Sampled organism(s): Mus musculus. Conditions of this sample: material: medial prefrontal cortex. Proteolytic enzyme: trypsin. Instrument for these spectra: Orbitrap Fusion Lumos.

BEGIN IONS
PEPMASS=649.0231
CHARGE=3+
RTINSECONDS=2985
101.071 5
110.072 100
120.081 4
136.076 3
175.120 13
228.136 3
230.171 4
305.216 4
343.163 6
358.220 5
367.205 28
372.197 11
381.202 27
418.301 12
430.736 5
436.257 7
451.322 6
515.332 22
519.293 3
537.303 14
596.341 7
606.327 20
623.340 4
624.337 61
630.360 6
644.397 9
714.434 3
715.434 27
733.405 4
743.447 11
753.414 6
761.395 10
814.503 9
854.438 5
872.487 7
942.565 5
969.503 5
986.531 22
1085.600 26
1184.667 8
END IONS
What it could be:
  [+304.2071]-MTSHVVNEIDNILR (confident, 99%)
PTMs: a TMTpro tag on the N-terminus | Elemental formula: C77[13C]7H142N22[15N]2O26S | Bonds covered: 11 of 13 | Source protein: Voltage-gated potassium channel subunit beta-1 (Kcnab1, P63143)
Annotation: 110.07 [immonium H]; 624.34 [b3]; 381.20 [b4(2+)]; 1085.60 [y9]; 986.53 [y8]; 515.33 [y4]; 606.33 [b3-H2O]; 537.30 [b2]; 175.12 [y1]; 372.20 [b4-H2O(2+)]; 743.45 [y6]; 761.40 [b4]; 1184.67 [y10]; 436.26 [b1]; 872.49 [y7]; 596.34 [a3]; 343.16 [internal VNE]; 630.36 [y5]; 430.74 [b5(2+)]; 969.50 [y8-NH3]; 733.41 [a4]; 305.22 [cleaved tag]; 519.29 [b2-H2O]; 228.14 [internal NI]